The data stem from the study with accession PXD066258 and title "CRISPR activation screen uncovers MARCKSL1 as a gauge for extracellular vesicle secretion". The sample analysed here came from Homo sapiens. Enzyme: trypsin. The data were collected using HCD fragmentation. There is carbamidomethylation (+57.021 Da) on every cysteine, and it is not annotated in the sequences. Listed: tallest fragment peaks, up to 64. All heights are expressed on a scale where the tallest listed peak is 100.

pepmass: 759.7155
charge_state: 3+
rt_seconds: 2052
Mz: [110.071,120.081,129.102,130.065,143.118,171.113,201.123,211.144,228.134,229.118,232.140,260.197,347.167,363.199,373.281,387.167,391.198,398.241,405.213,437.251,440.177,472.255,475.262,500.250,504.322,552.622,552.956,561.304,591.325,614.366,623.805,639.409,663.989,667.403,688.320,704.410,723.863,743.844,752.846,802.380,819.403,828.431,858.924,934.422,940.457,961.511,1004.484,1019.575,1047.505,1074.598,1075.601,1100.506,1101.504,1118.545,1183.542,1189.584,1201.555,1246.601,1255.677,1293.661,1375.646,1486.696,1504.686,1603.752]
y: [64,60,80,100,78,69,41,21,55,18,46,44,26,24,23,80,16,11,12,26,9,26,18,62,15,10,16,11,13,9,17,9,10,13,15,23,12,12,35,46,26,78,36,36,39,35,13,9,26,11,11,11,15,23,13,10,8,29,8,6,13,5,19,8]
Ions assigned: 143.118: a2+, 171.113: b2+, 232.140: y2+, 347.167: y3+, 391.198: internal VQY, 398.241: b4+, 405.213: internal QYL, 475.262: y4+, 561.304: b5+, 623.805: y12++, 688.320: y13++, 743.844: y14-H2O++, 752.846: y14++, 802.380: y15++, 819.403: y7+, 858.924: y16++, 934.422: y8+, 940.457: y17++, 1004.484: y18++, 1047.505: y9+, 1118.545: y10+, 1189.584: y11+, 1246.601: y12+, 1375.646: y13+, 1504.686: y14+, 1603.752: y15+
Potential peptides:
1. AVVQYLVEEGAAIDQTDKN(deam)GR (99%)
Molecular formula: C97H157N27O36 | Precursor error: -1.7 ppm | Residues the ladder does not order: A1-V2, Q15-D17, G20-R21